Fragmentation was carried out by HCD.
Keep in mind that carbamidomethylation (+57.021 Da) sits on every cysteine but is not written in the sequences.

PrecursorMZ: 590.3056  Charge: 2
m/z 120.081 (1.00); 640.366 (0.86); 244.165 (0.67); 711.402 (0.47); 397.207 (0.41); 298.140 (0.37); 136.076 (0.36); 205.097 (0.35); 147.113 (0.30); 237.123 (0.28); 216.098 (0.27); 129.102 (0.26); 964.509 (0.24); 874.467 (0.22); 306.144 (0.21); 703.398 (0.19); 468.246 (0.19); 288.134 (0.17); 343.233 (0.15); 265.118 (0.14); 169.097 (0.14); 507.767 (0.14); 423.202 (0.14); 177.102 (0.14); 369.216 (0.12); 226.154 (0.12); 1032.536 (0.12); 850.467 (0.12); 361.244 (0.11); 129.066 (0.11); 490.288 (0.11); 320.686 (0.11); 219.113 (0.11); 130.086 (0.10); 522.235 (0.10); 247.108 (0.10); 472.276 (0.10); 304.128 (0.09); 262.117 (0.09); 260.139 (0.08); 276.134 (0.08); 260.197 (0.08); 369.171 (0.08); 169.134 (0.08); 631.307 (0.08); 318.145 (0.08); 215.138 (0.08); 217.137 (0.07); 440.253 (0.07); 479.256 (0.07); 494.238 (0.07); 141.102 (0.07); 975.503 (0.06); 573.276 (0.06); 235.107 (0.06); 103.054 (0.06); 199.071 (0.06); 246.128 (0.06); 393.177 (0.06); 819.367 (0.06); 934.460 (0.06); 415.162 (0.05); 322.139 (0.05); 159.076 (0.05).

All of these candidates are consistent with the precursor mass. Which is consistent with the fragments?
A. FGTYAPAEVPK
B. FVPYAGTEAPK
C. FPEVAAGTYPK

Answer: A
A count of matched b and y ions gives 11 for A, 3 for B and 4 for C.

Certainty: very strong, 99%
Assignments:
120.081,immonium F
129.102,y1-H2O+
130.086,y1-NH3+
136.076,immonium Y
141.102,int. AP-CO
147.113,y1+
159.076,int. GT
169.097,int. AP
177.102,a2+
205.097,b2+
226.154,y2-H2O+
235.107,int. YA
237.123,int. TY-CO
244.165,y2+
247.108,int. TY-H2O
265.118,int. TY
288.134,b3-H2O+
298.140,int. PAE
304.128,int. GTY-H2O
306.144,b3+
320.686,y6++
322.139,int. GTY
343.233,y3+
393.177,int. GTYA
397.207,int. PAEV
472.276,y4+
479.256,y9-H2O++
507.767,y10-H2O++
522.235,b5-H2O+
640.366,y6+
711.402,y7+
819.367,b8-H2O+
874.467,y8+
1032.536,y10+